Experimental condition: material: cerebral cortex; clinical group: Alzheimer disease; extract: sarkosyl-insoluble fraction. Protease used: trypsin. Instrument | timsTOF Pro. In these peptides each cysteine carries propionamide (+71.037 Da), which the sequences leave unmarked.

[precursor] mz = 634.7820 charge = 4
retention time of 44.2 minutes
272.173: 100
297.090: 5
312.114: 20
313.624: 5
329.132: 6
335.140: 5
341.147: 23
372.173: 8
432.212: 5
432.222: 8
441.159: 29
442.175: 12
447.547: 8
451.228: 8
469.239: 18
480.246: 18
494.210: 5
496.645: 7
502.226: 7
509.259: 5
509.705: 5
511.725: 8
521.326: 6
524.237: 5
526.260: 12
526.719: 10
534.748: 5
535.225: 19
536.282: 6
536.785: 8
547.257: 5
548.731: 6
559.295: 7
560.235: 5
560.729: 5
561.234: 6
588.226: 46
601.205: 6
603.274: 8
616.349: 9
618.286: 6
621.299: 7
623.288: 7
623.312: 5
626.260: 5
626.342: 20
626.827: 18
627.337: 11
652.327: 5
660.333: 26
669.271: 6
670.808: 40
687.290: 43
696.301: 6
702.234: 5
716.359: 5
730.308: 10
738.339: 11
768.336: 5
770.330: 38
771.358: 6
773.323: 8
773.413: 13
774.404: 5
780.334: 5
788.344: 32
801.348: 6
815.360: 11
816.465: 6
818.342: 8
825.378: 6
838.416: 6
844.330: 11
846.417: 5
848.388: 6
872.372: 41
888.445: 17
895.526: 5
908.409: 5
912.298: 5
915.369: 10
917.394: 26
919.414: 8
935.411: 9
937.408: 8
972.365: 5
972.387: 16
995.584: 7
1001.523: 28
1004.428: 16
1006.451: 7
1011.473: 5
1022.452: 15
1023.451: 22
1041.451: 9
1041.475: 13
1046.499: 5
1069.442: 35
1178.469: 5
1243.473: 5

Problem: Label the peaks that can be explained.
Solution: y2 = 272.173, y4 = 502.226, y5 = 603.274, y7 = 815.360, y8 = 872.372, y13^2 = 670.808, y13^3 = 447.547, y15^2 = 801.348, b2 = 312.114, b3 = 441.159, b4 = 588.226, b5 = 687.290, b6 = 788.344, b7 = 935.411, b8 = 1022.452, b8^2 = 511.725, b5-H2O = 669.271, b5-H2O^2 = 335.140, b6-H2O = 770.330, b7-H2O = 917.394, b8-H2O = 1004.428, b9-H2O = 1178.469, a4 = 560.235, internal CPG = 329.132, internal PGAD = 341.147, internal PGADK = 469.239, internal PGADKG = 526.260

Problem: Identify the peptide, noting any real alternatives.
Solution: CHEFVTFSCPGADKGPDTDDPR
Chance of being right: 99%

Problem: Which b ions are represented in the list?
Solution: b2, b3, b4, b5, b6, b7 and b8.

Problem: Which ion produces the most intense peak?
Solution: Ion: y2. m/z: 272.173. Corresponds to the last 2 residues (PR), charge 1+.